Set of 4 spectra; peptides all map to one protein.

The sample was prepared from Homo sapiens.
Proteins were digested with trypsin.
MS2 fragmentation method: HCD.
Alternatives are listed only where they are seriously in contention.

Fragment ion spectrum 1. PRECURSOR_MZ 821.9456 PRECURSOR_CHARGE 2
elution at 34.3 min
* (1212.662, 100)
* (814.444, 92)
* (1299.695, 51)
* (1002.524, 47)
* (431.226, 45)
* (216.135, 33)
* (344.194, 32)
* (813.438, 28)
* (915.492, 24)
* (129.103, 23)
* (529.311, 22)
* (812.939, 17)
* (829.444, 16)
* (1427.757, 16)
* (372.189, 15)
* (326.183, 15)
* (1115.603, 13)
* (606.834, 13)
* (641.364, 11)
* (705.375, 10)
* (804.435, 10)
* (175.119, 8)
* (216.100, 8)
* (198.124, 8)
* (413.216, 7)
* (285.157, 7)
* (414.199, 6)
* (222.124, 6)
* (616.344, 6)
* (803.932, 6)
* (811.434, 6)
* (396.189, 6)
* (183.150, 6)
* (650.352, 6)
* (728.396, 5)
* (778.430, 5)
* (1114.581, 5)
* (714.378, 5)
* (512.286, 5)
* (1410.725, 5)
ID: SKQSPISTPTSPGSLR [near certain]
Peaks accounted for: y1 = 175.119, b2-H2O = 198.124, QS internal = 216.100, b2 = 216.135, b3-H2O = 326.183, b3 = 344.194, b4-H2O = 413.216, b4-NH3 = 414.199, b4 = 431.226, y5-NH3 = 512.286, y5 = 529.311, y12++ = 606.834, y6 = 616.344, b6 = 641.364, y13++ = 650.352, y14-H2O++ = 705.375, y14++ = 714.378, b7 = 728.396, y15++ = 778.430, b8-H2O = 811.434, precursor-H2O++ = 812.939, precursor-NH3++ = 813.438, y8 = 814.444, b8 = 829.444, y9 = 915.492, y10 = 1002.524, b11 = 1114.581, y11 = 1115.603, y12 = 1212.662, y13 = 1299.695, y14-NH3 = 1410.725, y14 = 1427.757

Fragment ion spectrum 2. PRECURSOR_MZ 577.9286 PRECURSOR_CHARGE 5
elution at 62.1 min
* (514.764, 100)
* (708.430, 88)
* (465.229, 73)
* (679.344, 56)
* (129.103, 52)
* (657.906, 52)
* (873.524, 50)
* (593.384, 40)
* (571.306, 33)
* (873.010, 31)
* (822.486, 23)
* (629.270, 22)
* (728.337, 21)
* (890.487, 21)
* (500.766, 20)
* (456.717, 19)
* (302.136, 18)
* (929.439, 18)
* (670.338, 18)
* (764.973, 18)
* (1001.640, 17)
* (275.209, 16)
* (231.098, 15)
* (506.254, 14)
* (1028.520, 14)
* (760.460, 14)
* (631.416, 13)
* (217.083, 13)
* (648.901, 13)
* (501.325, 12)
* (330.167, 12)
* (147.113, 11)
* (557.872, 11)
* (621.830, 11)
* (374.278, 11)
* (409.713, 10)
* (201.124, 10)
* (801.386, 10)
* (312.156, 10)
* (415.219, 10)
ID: KTAHSFEQVLTDITEAIKLETGVVKK [near certain]
Peaks accounted for: y1-H2O = 129.103, y1 = 147.113, TD internal = 217.083, TE internal = 231.098, y2 = 275.209, TEA internal = 302.136, LTD-H2O internal = 312.156, LTD internal = 330.167, y3 = 374.278, ITEA internal = 415.219, b8-NH3++ = 456.717, b8++ = 465.229, y9++ = 501.325, b9-NH3++ = 506.254, b9++ = 514.764, b10++ = 571.306, y11++ = 593.384, b11++ = 621.830, y6 = 631.416, y12-H2O++ = 648.901, y12++ = 657.906, b12-H2O++ = 670.338, b12++ = 679.344, y13++ = 708.430, y7 = 760.460, y14++ = 764.973, b7 = 801.386, y15++ = 822.486, y16++ = 873.010, y9 = 1001.640, b9 = 1028.520

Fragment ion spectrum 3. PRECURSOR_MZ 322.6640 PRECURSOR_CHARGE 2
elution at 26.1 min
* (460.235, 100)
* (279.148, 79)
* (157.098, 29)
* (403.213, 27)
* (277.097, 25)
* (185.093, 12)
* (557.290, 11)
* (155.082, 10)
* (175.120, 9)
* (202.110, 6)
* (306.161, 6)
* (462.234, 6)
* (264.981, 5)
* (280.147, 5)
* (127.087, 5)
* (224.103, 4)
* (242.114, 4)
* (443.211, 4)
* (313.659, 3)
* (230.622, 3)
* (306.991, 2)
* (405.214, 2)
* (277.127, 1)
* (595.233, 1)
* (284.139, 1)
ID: SPGPMR [near certain]
Peaks accounted for: PG-CO internal = 127.087, PG internal = 155.082, a2 = 157.098, y1 = 175.120, b2 = 185.093, b3-H2O = 224.103, y4++ = 230.622, b3 = 242.114, y5++ = 279.148, y2 = 306.161, precursor-H2O++ = 313.659, y3 = 403.213, y4-NH3 = 443.211, y4 = 460.235, y5 = 557.290

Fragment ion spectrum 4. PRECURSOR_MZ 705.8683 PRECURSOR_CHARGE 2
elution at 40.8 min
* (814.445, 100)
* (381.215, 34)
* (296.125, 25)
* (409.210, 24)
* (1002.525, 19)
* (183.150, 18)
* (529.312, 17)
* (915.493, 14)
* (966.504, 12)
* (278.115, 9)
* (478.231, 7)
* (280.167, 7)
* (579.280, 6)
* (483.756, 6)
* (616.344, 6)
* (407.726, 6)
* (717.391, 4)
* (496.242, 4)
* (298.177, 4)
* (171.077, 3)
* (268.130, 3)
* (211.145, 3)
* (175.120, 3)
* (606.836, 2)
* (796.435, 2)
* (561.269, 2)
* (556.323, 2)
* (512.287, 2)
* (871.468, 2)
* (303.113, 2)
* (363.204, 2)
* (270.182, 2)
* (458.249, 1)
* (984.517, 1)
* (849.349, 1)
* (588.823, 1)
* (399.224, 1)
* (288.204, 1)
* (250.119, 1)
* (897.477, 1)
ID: [Gln->pyro-Glu]-QSPISTPTSPGSLR [near certain]
Peaks accounted for: a2 = 171.077, y1 = 175.120, PI-CO internal = 183.150, PI internal = 211.145, a3 = 268.130, b3-H2O = 278.115, SPI-H2O internal = 280.167, y2 = 288.204, b3 = 296.125, SPI internal = 298.177, a4 = 381.215, PIST internal = 399.224, y8++ = 407.726, b4 = 409.210, y9++ = 458.249, b5-H2O = 478.231, b5 = 496.242, y5-NH3 = 512.287, y5 = 529.312, b6-H2O = 579.280, y12++ = 606.836, y6 = 616.344, y7 = 717.391, y8-H2O = 796.435, y8 = 814.445, y9-H2O = 897.477, y9 = 915.493, y10-H2O = 984.517, y10 = 1002.525

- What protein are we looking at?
  Neuronal migration protein doublecortin (DCX, O43602).

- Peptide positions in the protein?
  KTAHSFEQVLTDITEAIKLETGVVKK (202-227), SPGPMR (297-302), SKQSPISTPTSPGSLR (329-344), QSPISTPTSPGSLR (331-344).

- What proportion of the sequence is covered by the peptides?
  The peptides cover 48 of the 365 residues, i.e. 13%.